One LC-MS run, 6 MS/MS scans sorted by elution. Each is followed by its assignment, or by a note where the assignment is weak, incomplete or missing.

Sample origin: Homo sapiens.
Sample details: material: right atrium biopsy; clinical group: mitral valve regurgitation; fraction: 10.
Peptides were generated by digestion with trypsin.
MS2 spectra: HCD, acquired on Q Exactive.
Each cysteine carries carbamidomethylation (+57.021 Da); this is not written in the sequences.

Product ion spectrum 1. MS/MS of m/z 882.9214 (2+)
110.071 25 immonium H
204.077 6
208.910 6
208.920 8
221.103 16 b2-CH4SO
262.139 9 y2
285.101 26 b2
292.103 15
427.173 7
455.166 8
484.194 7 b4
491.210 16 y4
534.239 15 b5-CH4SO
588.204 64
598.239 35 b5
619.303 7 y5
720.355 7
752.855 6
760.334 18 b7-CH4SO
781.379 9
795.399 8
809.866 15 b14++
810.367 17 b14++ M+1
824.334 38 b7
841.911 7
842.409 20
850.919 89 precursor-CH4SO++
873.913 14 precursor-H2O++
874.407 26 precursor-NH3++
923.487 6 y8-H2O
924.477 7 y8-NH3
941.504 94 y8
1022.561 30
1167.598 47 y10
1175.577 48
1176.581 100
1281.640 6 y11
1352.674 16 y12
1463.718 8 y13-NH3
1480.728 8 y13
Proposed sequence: HM(ox)QANPEPPKKN(deam)NDK (confidence 75%); or HM(ox)QANPEPPKKNN(deam)DK (confidence 20%)
The peaks do not settle the modification site.

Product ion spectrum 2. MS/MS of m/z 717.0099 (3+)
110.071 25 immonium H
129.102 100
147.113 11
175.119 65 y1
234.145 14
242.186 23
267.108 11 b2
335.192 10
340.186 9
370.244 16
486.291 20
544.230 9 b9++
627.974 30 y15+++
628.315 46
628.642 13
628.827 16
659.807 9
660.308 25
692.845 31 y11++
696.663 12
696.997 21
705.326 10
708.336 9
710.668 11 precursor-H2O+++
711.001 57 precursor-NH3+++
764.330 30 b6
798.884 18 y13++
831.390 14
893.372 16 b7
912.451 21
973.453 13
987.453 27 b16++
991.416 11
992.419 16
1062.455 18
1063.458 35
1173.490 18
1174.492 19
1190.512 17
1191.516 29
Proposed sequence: HEERPDEHGFVAREFHR via the M+1 peak (confidence 90%)

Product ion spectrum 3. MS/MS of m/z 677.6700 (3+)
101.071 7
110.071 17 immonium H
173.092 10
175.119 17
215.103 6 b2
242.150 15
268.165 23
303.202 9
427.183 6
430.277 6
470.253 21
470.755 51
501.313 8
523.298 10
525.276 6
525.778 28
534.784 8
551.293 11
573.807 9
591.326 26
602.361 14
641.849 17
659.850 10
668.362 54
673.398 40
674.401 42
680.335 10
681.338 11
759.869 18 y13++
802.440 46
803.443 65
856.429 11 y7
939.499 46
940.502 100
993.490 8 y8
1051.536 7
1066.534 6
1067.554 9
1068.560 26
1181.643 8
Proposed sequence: VDINAPDVDVHGPDW(kyn)HLK (confidence 30%)

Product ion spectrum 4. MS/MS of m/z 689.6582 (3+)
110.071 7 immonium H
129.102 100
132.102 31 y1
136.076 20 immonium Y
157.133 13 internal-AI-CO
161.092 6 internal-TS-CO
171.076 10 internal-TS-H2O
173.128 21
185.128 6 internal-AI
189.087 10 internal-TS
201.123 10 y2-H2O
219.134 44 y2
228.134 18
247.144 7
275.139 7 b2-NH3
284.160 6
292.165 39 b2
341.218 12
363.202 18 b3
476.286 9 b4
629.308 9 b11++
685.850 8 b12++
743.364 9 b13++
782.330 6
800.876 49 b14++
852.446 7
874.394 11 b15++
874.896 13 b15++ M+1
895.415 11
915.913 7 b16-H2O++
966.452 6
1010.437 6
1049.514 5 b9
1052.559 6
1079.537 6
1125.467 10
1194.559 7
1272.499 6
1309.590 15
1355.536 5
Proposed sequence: YKAISEELDHALN(deam)DM(ox)TSI (confidence 98%)

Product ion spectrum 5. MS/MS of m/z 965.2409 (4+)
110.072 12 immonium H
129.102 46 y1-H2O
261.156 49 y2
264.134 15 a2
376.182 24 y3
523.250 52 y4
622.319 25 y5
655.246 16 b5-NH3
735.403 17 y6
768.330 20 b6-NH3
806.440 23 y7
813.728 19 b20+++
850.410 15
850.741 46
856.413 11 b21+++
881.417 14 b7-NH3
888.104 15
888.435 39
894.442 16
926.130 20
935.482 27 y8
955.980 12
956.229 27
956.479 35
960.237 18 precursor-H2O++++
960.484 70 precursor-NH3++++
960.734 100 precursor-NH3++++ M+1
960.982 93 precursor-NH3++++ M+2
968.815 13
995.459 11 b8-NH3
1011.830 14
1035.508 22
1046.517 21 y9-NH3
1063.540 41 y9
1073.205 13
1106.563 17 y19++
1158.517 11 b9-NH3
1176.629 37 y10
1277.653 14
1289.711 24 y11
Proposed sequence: QYEHNIINYKNNIDKLEGDHQLIQEALVFDNK via the M+2 peak (confidence 85%)

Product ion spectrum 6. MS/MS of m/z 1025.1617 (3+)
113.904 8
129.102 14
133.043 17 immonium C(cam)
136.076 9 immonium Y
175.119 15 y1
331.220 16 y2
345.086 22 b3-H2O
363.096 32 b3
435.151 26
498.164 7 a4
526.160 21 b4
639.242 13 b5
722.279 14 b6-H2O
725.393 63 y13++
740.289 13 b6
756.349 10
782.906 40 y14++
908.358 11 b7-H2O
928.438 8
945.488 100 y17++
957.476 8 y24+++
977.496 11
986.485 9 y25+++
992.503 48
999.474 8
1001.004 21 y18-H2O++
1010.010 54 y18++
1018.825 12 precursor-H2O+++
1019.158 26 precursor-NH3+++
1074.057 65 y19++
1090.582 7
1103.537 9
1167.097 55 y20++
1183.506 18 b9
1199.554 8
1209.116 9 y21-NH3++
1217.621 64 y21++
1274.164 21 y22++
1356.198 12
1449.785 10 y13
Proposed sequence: DSCYLTWKEPLDDGGSVITNYVVERR via the M+1 peak (confidence 90%)